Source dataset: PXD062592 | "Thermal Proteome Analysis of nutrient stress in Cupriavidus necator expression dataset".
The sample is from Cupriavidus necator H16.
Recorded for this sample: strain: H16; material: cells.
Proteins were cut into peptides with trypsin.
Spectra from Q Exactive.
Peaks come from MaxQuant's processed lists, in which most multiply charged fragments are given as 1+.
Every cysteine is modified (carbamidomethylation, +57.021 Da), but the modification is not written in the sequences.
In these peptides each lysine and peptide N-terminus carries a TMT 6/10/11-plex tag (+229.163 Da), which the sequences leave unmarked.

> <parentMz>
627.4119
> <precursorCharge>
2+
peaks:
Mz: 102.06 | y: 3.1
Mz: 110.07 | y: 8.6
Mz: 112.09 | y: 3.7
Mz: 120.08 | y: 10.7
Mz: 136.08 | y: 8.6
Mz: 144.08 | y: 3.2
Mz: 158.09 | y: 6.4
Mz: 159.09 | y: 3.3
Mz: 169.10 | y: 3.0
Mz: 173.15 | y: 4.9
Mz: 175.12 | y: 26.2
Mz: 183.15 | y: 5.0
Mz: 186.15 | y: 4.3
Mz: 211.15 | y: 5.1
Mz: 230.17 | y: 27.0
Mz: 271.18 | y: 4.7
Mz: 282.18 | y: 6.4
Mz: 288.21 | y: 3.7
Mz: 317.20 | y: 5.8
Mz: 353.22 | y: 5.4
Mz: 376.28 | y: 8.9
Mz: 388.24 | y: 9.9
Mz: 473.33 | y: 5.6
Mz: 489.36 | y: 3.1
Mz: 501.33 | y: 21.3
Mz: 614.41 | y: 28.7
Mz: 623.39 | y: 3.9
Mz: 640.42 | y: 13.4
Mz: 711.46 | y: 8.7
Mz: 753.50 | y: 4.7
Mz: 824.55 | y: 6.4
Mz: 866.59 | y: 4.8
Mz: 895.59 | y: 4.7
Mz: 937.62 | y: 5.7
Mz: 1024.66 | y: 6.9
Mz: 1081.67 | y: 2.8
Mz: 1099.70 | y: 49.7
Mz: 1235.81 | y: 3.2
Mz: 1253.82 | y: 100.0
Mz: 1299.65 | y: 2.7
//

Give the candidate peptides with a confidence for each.
SALIPLAALR, probability 99%

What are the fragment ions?
175.12 y1 | 288.21 y2 | 640.42 y6 | 753.50 y7 | 866.59 y8 | 937.62 y9 | 317.20 b1 | 388.24 b2 | 501.33 b3 | 614.41 b4 | 711.46 b5 | 824.55 b6 | 895.59 b7 | 158.09 y1-NH3 | 271.18 y2-NH3 | 623.39 y6-NH3 | 473.33 a3 | 1253.82 prec | 282.18 PLA internal | 353.22 PLAA internal | 112.09 immonium R-NH3 | 230.17 whole tag

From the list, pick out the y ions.
y1, y2, y6, y7, y8 and y9.